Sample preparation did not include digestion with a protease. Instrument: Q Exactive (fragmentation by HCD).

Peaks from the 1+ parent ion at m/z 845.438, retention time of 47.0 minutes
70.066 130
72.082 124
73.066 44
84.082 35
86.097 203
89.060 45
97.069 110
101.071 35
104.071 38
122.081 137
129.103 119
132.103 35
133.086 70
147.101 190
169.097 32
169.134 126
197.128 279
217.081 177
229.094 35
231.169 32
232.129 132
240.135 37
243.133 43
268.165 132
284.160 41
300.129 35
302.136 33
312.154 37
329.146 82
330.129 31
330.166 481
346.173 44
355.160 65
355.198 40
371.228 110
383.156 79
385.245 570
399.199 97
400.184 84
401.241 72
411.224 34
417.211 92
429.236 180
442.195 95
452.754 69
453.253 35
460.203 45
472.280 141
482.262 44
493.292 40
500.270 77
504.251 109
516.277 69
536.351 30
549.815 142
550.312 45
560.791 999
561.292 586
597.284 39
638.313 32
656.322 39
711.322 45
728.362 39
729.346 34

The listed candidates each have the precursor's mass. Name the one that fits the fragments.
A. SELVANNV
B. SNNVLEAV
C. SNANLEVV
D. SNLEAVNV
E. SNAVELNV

SELVANNV, labeled A. Counting the matched b and y ions gives 9 for A, 1 for B, 1 for C, 2 for D and 2 for E.

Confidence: 99%
Peak identities: b3 (330.166), Imm-L/I (86.097), b4 (429.236), b2 (217.081), a5 (472.280), y2 (232.129), Imm-V (72.082), y4-H2O (399.199), y4 (417.211), y4-NH3 (400.184), b5 (500.270), a4 (401.241), y5 (516.277), b7-NH3 (711.322), b5-H2O (482.262), y3 (346.173), b7 (728.362), b6-NH3 (597.284), internal-ANN (300.129), b4-H2O (411.224)